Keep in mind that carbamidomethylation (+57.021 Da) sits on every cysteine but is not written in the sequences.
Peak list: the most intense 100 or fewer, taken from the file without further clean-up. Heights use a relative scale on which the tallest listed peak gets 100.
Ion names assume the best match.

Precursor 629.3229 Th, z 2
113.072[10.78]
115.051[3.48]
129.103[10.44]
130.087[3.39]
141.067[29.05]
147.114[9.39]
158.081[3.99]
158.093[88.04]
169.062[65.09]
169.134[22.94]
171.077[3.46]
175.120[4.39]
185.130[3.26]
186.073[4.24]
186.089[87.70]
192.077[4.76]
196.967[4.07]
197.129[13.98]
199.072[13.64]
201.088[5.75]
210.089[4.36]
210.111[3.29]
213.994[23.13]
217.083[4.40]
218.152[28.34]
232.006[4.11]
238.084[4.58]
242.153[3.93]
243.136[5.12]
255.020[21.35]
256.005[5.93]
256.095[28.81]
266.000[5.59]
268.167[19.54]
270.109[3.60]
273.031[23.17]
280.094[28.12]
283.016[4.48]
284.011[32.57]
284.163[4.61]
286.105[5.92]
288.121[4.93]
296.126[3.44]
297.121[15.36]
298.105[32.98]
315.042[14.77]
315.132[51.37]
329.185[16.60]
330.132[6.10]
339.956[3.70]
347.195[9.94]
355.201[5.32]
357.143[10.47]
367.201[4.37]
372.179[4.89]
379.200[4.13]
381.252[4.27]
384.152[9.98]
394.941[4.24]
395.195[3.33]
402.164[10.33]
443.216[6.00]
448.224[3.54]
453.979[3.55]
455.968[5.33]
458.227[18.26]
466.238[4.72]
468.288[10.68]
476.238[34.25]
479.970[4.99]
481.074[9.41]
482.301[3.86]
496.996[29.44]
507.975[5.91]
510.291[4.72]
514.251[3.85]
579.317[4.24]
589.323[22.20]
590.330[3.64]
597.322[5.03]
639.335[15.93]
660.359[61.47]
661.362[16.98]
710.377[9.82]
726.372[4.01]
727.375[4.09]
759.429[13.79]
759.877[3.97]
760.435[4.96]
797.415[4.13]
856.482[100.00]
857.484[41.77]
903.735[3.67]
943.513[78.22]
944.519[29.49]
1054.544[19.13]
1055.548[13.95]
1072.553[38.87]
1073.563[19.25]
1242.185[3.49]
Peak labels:
147.114: y1
218.152: y2
347.195: y3
476.238: y4
589.323: y5
660.359: y6
759.429: y7
856.482: y8
943.513: y9
1072.553: y10
186.089: b2
315.132: b3
402.164: b4
129.103: y1-H2O
130.087: y1-NH3
329.185: y3-H2O
458.227: y4-H2O
1054.544: y10-H2O
169.062: b2-NH3
297.121: b3-H2O
298.105: b3-NH3
384.152: b4-H2O
158.093: a2
169.134: int PV-CO
185.130: int AL
197.129: int PV
199.072: int ES-H2O
201.088: int AE
217.083: int ES
243.136: int LE
268.167: int PVA
270.109: int AES-H2O
284.163: int SPV
288.121: int AES
330.132: int EEA
355.201: int SPVA
372.179: int LEE
381.252: int PVAL
443.216: int ALEE
639.335: int PVALEE
590.330: y5 iso1
661.362: y6 iso1
760.435: y7 iso1
857.484: y8 iso1
944.519: y9 iso1
1055.548: y10-H2O iso1
1073.563: y10 iso1
Assignment: NAESPVALEEAK
Conf.: confident
Chemical formula: C53H88N14O21 | Calculated mass: 1256.6248 Da | Share of listed intensity explained: 71% | Source protein: Protein HEXIM2 (HEXIM2, Q96MH2) | Observed mass: 1256.631 Da

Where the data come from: The sample originates from Homo sapiens. Peptides were fragmented with HCD.